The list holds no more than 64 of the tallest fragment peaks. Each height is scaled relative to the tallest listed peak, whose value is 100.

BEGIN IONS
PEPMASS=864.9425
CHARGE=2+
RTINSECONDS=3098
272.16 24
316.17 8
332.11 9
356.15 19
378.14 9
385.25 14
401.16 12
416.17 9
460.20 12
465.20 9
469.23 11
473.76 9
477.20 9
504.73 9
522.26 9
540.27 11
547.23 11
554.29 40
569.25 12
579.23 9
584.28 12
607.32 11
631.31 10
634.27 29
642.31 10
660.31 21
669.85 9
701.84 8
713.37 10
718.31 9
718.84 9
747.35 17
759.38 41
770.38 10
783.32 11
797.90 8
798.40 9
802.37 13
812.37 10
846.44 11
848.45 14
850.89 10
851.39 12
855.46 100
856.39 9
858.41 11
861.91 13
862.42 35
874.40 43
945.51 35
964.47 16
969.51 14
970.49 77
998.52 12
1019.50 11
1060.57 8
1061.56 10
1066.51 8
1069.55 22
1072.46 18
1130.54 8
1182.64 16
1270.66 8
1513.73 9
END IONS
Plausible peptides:
- SKDESLVDPLMELPR [near certain, 99%]
Mods: none
Molecular formula: C74H125N19O26S
Calculated monoisotopic mass: 1727.8764 Da
Share of listed intensity explained: 40%
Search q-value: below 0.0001
Fragment annotation: 272.16: y2, 332.11: int(DES), 385.25: y3, 460.20: b4, 547.23: b5, 642.31: b6-H2O, 660.31: b6, 759.38: b7, 855.46: y7, 856.39: b8-H2O, 874.40: b8, 970.49: y8, 1069.55: y9, 1182.64: y10, 1513.73: y13

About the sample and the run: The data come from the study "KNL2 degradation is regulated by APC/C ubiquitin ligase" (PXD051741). Species sampled: Arabidopsis thaliana. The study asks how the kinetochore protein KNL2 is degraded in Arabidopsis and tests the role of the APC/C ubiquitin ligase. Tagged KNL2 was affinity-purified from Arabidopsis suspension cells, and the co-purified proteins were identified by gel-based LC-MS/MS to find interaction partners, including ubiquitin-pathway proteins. Sample details: extract: IgG bead affinity purification, in-gel tryptic digest. Proteolytic enzyme: trypsin. The measurements were made on maXis.